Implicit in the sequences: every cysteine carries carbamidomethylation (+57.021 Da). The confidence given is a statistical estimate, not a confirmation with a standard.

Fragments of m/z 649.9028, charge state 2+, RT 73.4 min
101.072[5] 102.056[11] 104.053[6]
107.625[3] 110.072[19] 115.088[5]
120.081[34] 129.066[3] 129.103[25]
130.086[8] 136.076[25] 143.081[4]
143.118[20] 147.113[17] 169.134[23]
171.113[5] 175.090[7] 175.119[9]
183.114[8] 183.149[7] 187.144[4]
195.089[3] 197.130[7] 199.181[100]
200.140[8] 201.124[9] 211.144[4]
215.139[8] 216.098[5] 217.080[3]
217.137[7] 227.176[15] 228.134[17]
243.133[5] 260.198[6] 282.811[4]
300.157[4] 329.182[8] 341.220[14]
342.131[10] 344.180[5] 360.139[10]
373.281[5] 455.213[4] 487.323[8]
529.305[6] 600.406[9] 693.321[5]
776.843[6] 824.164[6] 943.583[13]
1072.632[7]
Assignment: LIEETLINLLK
Certainty: secure, 99%
Alternative assignments: none close
PTMs: none
Calculated mass: 1297.7857 Da
Error: +4.1 ppm
Explained intensity: 46%
Protein: Alanine--tRNA ligase (HMPREF9195_02221, A0AA87TFK0)
Measured neutral mass: 1297.791 Da
Assignments: imm E 102.056, y1-H2O 129.103, y1-NH3 130.086, y1 147.113, a2 199.181, b2 227.176, y2 260.198, int(LIN) 341.220, int(EET-H2O) 342.131, int(ETL) 344.180, int(EET) 360.139, y3 373.281, y4 487.323, y5 600.406, y8 943.583, y9 1072.632

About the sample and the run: Recorded for this sample: material: cell pellet. The digest was prepared with trypsin. Mass spectrometer used: Q Exactive.